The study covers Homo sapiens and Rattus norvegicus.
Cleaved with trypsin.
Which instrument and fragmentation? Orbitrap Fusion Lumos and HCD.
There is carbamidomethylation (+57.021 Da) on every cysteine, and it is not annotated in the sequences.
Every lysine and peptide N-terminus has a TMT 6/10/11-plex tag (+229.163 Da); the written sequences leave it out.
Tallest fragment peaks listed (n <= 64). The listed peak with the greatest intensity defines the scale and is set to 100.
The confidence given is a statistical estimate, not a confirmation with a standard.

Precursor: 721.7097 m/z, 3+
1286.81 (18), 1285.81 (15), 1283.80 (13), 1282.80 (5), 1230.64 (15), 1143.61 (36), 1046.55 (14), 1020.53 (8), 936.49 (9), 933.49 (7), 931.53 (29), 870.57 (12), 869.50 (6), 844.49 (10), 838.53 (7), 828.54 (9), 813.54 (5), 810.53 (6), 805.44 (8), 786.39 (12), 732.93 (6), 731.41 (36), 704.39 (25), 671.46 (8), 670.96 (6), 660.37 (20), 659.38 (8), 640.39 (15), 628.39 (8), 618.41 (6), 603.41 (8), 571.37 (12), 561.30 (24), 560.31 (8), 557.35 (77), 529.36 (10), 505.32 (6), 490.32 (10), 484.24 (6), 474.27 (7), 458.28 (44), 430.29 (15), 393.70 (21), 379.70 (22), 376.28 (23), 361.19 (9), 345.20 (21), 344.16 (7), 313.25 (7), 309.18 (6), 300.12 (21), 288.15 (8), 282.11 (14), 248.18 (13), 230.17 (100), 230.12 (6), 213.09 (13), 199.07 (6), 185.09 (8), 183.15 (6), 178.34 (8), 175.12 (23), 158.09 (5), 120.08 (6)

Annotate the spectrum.
tag ion 230.17 | b3 557.35 | b2 458.28 | y7 731.41 | y11 1143.61 | y9 931.53 | b4 704.39 | y5 561.30 | y1 175.12 | b1 345.20 | int(SPD) 300.12 | y6 660.37 | y12 1230.64 | b4-CH4SO 640.39 | a2 430.29 | int(SPD-H2O) 282.11 | y10 1046.55 | int(PD) 213.09 | y8 844.49 | a3 529.36 | y3 361.19 | b5 805.44 | b7 1020.53 | int(SP) 185.09 | b6 933.49 | y3-NH3 344.16 | y4 474.27 | b6-CH4SO 869.50 | int(TQ) 230.12 | int(PDSLA) 484.24 | y1-NH3 158.09

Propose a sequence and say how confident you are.
DIVM(+15.99)TQSPDSLAVSLGER [99%]

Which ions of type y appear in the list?
y1, y3, y4, y5, y6, y7, y8, y9, y10, y11 and y12.

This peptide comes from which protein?
Immunoglobulin kappa variable 4-1 (IGKV4-1, P06312, Homo sapiens), residues 21 to 38.